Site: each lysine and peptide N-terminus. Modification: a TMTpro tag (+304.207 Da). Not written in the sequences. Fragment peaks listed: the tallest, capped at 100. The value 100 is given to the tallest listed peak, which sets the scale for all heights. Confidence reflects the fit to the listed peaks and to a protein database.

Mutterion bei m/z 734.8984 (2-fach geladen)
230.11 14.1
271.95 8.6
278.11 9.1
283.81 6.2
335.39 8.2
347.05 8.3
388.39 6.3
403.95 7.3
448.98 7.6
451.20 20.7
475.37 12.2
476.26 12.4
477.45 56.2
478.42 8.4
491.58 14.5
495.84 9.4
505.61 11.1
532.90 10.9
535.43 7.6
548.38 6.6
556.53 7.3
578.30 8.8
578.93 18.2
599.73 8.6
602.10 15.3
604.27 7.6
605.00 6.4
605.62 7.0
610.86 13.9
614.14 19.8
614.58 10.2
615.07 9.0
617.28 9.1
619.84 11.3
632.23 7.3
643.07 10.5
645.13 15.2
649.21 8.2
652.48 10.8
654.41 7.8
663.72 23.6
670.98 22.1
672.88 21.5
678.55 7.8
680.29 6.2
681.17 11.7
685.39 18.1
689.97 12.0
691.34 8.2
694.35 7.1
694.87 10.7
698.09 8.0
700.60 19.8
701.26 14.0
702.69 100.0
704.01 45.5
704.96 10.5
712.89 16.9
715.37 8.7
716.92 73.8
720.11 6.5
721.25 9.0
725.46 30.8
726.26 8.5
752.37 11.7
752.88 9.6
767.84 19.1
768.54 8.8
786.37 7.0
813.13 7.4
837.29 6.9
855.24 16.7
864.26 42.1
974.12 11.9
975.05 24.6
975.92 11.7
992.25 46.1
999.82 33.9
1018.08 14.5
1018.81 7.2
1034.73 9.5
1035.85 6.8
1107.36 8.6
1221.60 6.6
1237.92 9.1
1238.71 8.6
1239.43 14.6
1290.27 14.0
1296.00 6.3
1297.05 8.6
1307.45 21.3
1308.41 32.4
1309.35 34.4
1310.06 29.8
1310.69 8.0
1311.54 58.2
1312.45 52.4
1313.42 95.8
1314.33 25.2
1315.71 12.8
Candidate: GDQYSYK
Certainty: 90%
Competing matches: nothing close
PTMs: only the fixed ones
Chemical formula: C54[13C]14H103N11[15N]4O20
Theoretical neutral mass: 1467.7855 Da
Precursor error: -2.2 ppm
Share of listed intensity explained: 13%
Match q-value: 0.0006
Observed mass: 1467.782 Da
Residues the ladder does not order: none
Peak identities: 448.98 is a2 | 451.20 is y1 | 605.00 is b3 | 614.14 is y2 | 701.26 is y3 | 725.46 is prec-H2O^2 | 837.29 is b5-H2O | 855.24 is b5 | 864.26 is y4 | 992.25 is y5 | 1107.36 is y6

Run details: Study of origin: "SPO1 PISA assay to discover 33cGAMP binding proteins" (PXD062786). Species sampled: Bacillus phage SPO1. The sample: material: phage-infected cell lysate; extract: soluble protein after heat treatment (PISA); multiplexed conditions: buffer control, 3′3′-cGAMP 200 µM, 3′3′-cGG 200 µM; heat gradient 48–58 °C. enzyme=trypsin. MS2 spectra: CID, acquired on Orbitrap Eclipse. Fragment tolerance: 0.5 m/z.